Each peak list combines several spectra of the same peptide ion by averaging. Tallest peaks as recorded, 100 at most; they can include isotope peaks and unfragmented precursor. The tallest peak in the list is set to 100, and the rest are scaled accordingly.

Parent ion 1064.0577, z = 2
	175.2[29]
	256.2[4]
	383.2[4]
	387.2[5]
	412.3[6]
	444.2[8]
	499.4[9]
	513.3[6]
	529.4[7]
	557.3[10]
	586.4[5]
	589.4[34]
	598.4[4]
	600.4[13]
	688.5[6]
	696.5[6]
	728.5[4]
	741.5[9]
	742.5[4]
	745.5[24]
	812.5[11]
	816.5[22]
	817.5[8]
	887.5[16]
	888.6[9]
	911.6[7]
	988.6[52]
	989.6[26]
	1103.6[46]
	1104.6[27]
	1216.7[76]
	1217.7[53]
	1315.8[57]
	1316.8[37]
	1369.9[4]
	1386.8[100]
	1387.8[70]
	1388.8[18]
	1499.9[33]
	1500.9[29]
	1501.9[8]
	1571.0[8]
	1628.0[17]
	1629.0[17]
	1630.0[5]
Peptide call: AIEGEGAIAVLDTAAGVWLDR (0.99)
PTMs: none | Elemental formula: C94H151N25O31 | Theoretical neutral mass: 2126.1008 Da | Order taken from the database: A1-E5, W18-D20
Assignments: y1 175.2, a6 529.4, b6 557.3, y4 589.4, a7 600.4, y5 688.5, y6-17 728.5, b8 741.5, b8 13C 742.5, y6 745.5, b9 812.5, y7 816.5, y7 13C 817.5, y8 887.5, y8 13C 888.6, b10 911.6, y9 988.6, y9 13C 989.6, y10 1103.6, y10 13C 1104.6, y11 1216.7, y11 13C 1217.7, y12 1315.8, y12 13C 1316.8, y13-17 1369.9, y13 1386.8, y13 13C 1387.8, y14 1499.9, y14 13C 1500.9, y15 1571.0, y16 1628.0, y16 13C 1629.0

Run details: This one is from Zea mays. The method of fragmentation was HCD. MS2 resolution: low (0.5 m/z tolerance).